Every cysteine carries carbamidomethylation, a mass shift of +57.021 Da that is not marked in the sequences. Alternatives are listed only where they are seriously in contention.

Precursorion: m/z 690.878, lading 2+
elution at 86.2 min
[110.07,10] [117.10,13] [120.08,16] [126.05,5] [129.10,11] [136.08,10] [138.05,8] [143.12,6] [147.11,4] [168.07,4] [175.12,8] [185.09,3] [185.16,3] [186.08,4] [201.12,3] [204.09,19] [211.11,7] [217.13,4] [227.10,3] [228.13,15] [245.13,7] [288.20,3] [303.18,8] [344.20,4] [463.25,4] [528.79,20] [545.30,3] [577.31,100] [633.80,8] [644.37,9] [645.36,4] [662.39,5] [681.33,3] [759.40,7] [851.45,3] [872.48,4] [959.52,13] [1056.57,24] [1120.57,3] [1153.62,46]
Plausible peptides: {"VQPPSLDVLEQR": "99%"}
Modified residues: none; Monoisotopic mass: 1379.7409 Da; Cleavages seen: 9 of 11; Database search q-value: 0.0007; Protein: Guanylate kinase (GUK1, P46195); Specificity: one end was not made by the enzyme; Order not fixed by the main ion series: V1-Q2, L9-E10
Peak assignments:
175.12  y1
185.09  int. PS
201.12  int. SL
211.11  b2-NH3
228.13  b2
303.18  y2
528.79  y9^2
545.30  y4
577.31  y10^2
644.37  y5
759.40  y6
872.48  y7
959.52  y8
1056.57  y9
1153.62  y10

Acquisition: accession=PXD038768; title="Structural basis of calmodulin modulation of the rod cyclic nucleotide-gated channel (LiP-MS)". Organism(s): Bos taurus. Proteolytic enzyme: trypsin. Acquisition details: instrument Orbitrap Exploris 480, fragmentation HCD.